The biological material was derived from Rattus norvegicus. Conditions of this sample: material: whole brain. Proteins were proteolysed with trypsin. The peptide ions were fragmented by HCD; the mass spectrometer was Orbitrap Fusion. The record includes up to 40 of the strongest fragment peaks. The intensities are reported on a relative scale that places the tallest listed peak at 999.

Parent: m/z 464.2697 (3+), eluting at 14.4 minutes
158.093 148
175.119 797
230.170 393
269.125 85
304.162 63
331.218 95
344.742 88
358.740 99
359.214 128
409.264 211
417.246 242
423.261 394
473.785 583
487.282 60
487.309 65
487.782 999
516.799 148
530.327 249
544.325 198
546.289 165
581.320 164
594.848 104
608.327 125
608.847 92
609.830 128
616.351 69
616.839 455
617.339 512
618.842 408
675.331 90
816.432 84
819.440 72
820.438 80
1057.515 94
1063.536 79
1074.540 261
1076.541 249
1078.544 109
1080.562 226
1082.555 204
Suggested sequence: (tmt)-EK(tmt)EELER, very strong, 99%
Chemical formula: C54[13C]8H105N13[15N]2O20
Neutral mass: 1389.787 Da
Order taken from the database: none
Explained peaks: 158.093 y1-NH3, 175.119 y1, 230.170 intact tag, 304.162 y2, 331.218 a1, 358.740 b2²⁺, 359.214 b1, 417.246 y3, 423.261 b3²⁺, 487.309 internal-K(tmt)E, 487.782 b4²⁺, 516.799 y6²⁺, 544.325 b5²⁺, 546.289 y4, 608.847 b6²⁺, 616.351 internal-K(tmt)EE, 675.331 y5